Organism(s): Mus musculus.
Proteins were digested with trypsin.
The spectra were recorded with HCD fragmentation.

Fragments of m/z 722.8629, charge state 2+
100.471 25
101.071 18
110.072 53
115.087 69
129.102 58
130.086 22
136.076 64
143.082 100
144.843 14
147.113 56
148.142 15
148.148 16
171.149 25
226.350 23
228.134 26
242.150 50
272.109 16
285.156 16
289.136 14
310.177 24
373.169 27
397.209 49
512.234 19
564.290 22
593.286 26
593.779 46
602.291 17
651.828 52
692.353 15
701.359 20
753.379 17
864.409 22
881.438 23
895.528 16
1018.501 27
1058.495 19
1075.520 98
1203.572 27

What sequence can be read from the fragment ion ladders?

Neutral mass 1443.711 Da (precursor m/z 722.8629, 2+).

Beginning at water plus a proton (19.018), read the y ions from the C-terminus:
y1 147.113: +128.095 = K
y2 310.177: +163.064 = Y
y3 397.209: +87.032 = S
y4 512.234: +115.025 = D
y6 753.379: +241.145 = possibly L/I + Q (order not shown)
y7 881.438: +128.059 = Q
y8 1018.501: +137.063 = H
y9 1075.520: +57.019 = G
y10 1203.572: +128.052 = Q
Beyond the last y ion, up to the whole peptide (MH+): 241.15 = possibly L/I + Q (order not shown)

From the N-terminus, the b series, with one proton (1.007) as its origin:
b? 143.082: +142.075 = perhaps A + A
b? 242.150: +99.068 = V
b? 564.290: +322.140 = residues left unassigned
b? 692.353: +128.063 = Q

Combined: {142.075}VQGHQ{241.145}DSYK. These steps give only the mass of each gap.

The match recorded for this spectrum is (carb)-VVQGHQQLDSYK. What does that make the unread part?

Gap 142.075 -> (carb)-V (142.074)
Gap 241.145 -> QL (241.143)
Whole peptide: calculated 1443.711 Da, measured 1443.711.

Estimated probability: 90%
Fragment assignments:
m/z 101.071: Imm-Q
m/z 110.072: Imm-H
m/z 115.087: a1
m/z 129.102: y1-H2O
m/z 130.086: y1-NH3
m/z 136.076: Imm-Y
m/z 143.082: b1
m/z 147.113: y1
m/z 228.134: internal VQ
m/z 242.150: b2
m/z 285.156: internal VQG
m/z 310.177: y2
m/z 397.209: y3
m/z 512.234: y4
m/z 564.290: b5
m/z 593.286: y10-H2O^2
m/z 593.779: y10-NH3^2
m/z 602.291: y10^2
m/z 651.828: y11^2
m/z 692.353: b6
m/z 753.379: y6
m/z 864.409: y7-NH3
m/z 881.438: y7
m/z 1018.501: y8
m/z 1058.495: y9-NH3
m/z 1075.520: y9
m/z 1203.572: y10